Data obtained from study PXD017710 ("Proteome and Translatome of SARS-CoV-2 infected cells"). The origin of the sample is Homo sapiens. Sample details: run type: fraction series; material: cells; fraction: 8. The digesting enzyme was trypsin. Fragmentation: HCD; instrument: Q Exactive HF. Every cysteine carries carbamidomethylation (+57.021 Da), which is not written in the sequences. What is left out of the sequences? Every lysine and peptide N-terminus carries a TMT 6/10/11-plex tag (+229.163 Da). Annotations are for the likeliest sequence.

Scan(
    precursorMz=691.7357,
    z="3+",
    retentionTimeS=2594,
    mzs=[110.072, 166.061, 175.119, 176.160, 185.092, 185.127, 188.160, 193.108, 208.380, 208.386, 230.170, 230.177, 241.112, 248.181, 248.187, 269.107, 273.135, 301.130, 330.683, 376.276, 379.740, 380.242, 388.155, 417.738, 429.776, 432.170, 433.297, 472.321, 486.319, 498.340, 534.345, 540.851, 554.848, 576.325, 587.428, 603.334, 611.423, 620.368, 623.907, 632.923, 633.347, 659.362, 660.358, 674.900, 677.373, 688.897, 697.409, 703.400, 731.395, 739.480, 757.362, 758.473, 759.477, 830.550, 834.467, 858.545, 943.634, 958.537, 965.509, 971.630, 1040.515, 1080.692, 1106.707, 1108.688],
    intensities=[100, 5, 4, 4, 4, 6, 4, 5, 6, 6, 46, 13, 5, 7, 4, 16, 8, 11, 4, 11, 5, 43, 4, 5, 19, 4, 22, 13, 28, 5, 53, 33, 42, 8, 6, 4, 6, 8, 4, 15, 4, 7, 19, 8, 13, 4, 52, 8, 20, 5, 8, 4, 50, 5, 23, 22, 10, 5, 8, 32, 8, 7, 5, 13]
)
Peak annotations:
y1 +K: 376.28
y2 +G: 433.30
y3 +T: 534.35
y4 +Y: 697.41
y5 +H: 834.47
y5^2: 417.74
y6 +M: 965.51
b1 +K: 587.43
b3 +GD: 759.48
b3^2: 380.24
b4 +V: 858.55
b4^2: 429.78
b5 +L: 971.63
b5^2: 486.32
b6 +H: 1108.69
b6^2: 554.85
b7^2 +M: 620.37
b8^2 +H: 688.90
a4: 830.55
a5: 943.63
a6: 1080.69
int(HM-CO): 241.11
int(HM): 269.11
int(HY-CO): 273.14
int(HY): 301.13
int(MHY): 432.17
H immonium: 110.07
tag ion: 230.17
Proposed sequence: KGDVLHMHYTGK
How sure: 99%
Modifications: only the fixed ones | Mass error: +2.1 ppm | Share of listed intensity explained: 70% | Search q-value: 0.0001 | Protein match: Peptidyl-prolyl cis-trans isomerase FKBP2 (FKBP2, P26885) | Location: 48-59 | Species: Homo sapiens | Observed mass: 2072.185 Da | Order not shown by the fragments: G2-D3